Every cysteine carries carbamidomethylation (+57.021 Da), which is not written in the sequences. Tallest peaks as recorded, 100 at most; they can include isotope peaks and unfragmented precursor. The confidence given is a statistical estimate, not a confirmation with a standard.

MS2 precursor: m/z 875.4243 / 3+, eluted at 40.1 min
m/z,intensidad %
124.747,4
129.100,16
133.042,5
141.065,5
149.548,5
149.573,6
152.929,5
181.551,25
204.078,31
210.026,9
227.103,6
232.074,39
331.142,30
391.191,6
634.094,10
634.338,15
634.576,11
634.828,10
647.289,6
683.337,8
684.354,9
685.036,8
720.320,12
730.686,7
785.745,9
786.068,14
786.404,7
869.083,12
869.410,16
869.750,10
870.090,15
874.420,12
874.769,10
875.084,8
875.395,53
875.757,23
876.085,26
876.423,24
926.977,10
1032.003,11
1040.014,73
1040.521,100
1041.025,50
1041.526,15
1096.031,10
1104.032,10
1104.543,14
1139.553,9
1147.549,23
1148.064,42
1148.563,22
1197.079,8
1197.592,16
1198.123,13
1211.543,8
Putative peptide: CAVSQPEATKCFQWQRNMRKV [0.90]
Modifications: only the fixed ones
Chemical formula: C111H178N36O32S3
Calculated mass: 2623.2570 Da
Precursor mass error: -2.3 ppm
Bonds covered: 5 of 20
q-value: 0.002
Taxon: Homo sapiens
Precursor neutral mass: 2623.251 Da
Residues whose order the peaks leave open: C1-A2, P6-E7, A8-V21
What each peak is:
  133.04 a1+
  204.08 a2+
  232.07 b2+
  331.14 b3+
  926.98 y14++
  1040.01 y16++
  1040.52 y16++ 13C
  1041.03 y16++ 13C2
  1041.53 y16++ 13C3
  1104.03 y17++
  1104.54 y17++ 13C
  1147.55 y18++
  1197.08 y19++

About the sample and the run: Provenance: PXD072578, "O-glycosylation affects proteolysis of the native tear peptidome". The sample was taken from Homo sapiens. Experimental condition: material: tear fluid; extract: endogenous peptides (10 kDa filtrate). The analysis was done without digesting the sample with a protease. The measurements used Orbitrap Eclipse as the mass spectrometer and HCD for fragmentation.